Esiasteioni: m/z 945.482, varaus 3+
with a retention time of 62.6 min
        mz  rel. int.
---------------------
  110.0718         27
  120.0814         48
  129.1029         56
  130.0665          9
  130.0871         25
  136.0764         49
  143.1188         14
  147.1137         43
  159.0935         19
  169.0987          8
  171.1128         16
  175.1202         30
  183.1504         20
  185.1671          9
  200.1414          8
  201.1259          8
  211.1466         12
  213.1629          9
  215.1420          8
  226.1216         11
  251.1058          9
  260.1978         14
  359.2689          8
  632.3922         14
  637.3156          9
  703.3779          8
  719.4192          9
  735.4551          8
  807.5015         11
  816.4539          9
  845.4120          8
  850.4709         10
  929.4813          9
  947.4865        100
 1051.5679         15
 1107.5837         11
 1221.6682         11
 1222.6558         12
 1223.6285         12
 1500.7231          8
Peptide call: KPAHLFLN[Deamidated]ELGIDYDEQDNYVVIK
Conf.: good
PTMs: deamidation on N8
Molecular formula: C130H196N30O41
Monoisotopic mass: 2833.4174 Da
Explained intensity: 48%
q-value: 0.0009
Measured neutral mass: 2833.424 Da
Order not shown by the fragments: K1-L7, N8-E9, L10-G11, D13-D15, E16-Q17, N19-V21
Labelled peaks: [(110.0718, "imm. H"), (120.0814, "imm. F"), (129.1029, "y1-H2O"), (130.0871, "y1-NH3"), (136.0764, "imm. Y"), (147.1137, "y1"), (260.1978, "y2"), (359.2689, "y3"), (735.4551, "y6"), (807.5015, "b7"), (850.4709, "y7"), (1051.5679, "b9"), (1107.5837, "y9"), (1221.6682, "b11"), (1500.7231, "y12")]

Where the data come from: The protein sample was treated with trypsin for digestion. Tandem mass spectra were obtained by HCD.